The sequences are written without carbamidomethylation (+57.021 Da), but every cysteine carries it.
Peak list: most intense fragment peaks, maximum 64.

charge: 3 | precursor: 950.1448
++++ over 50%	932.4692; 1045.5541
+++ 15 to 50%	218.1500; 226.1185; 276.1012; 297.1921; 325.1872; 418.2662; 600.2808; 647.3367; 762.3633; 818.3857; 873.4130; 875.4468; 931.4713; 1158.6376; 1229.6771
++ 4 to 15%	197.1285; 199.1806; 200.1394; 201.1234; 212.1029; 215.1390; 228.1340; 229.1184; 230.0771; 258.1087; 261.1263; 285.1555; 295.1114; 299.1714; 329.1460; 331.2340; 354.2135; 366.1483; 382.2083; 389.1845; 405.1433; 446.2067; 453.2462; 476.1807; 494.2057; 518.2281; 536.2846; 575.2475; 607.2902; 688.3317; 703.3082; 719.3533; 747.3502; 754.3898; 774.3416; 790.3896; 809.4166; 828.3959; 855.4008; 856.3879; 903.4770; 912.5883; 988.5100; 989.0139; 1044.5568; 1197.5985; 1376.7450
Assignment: GQLM(+15.99)QEAVPAGVGAM(+15.99)FAIIGLDNDSIAK
Confidence: secure
Mods: oxidation on M4 and oxidation on M15
Chemical formula: C123H202N32O41S2
Monoisotopic mass: 2847.4147 Da
Precursor error: -0.7 ppm
Bonds covered: 17 of 27
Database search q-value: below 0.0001
Marked peaks: 218.1500 y2 | 331.2340 y3 | 418.2662 y4 | 647.3367 y6 | 762.3633 y7 | 875.4468 y8 | 932.4692 y9 | 1045.5541 y10 | 1158.6376 y11 | 1229.6771 y12 | 1376.7450 y13 | 988.5100 y20(2+) | 299.1714 b3 | 446.2067 b4 | 703.3082 b6 | 774.3416 b7 | 873.4130 b8 | 1197.5985 b12 | 200.1394 y2-18 | 201.1234 y2-17 | 931.4713 y19-17(2+) | 382.2083 b4-64 | 809.4166 b8-64 | 855.4008 b8-18 | 856.3879 b8-17 | 197.1285 internal VP | 226.1185 internal PAG | 228.1340 internal AGV | 229.1184 internal LD | 230.0771 internal DN | 258.1087 internal QE | 261.1263 internal LM(+15.99) | 276.1012 internal M(+15.99)Q | 285.1555 internal AGVG | 295.1114 internal M(+15.99)F | 325.1872 internal VPAG | 329.1460 internal QEA | 366.1483 internal AM(+15.99)F | 389.1845 internal QLM(+15.99) | 405.1433 internal M(+15.99)QE | 453.2462 internal PAGVGA | 476.1807 internal M(+15.99)QEA | 518.2281 internal LM(+15.99)QE | 989.0139 y20(2+) M+1

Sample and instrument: The material is from Aliivibrio salmonicida LFI1238. Sample conditions: strain: LFI1238; medium: minimal medium with 1% beta-chitin as sole carbon source; time: mid-exponential phase. Proteolysis was carried out with trypsin. Data were collected with HCD fragmentation on Q Exactive.